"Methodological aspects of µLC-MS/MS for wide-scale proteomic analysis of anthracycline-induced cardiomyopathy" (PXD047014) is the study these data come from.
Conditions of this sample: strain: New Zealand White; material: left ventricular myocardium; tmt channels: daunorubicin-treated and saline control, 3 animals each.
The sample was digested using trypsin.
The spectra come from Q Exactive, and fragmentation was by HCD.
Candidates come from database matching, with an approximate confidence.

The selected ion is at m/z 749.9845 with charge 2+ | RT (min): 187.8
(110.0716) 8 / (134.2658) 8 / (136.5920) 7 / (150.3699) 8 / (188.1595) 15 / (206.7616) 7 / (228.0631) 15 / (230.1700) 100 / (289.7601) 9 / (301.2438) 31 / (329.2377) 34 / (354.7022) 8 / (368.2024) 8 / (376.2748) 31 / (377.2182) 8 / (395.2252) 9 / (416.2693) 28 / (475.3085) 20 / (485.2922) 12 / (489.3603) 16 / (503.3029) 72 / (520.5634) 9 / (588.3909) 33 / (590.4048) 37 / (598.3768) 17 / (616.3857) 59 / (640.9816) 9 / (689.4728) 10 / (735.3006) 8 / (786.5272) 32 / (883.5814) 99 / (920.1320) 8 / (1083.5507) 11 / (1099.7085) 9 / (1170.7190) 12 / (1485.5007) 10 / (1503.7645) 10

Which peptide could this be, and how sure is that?
* [TMT6plex]-VSSLPPVTLK[TMT6plex] - very high

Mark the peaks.
376.2748 y1; 489.3603 y2; 590.4048 y3; 689.4728 y4; 786.5272 y5; 883.5814 y6; 1170.7190 y9; 329.2377 b1; 416.2693 b2; 503.3029 b3; 616.3857 b4; 485.2922 b3-H2O; 598.3768 b4-H2O; 301.2438 a1; 475.3085 a3; 588.3909 a4; 395.2252 internal SLPP; 230.1700 cleaved tag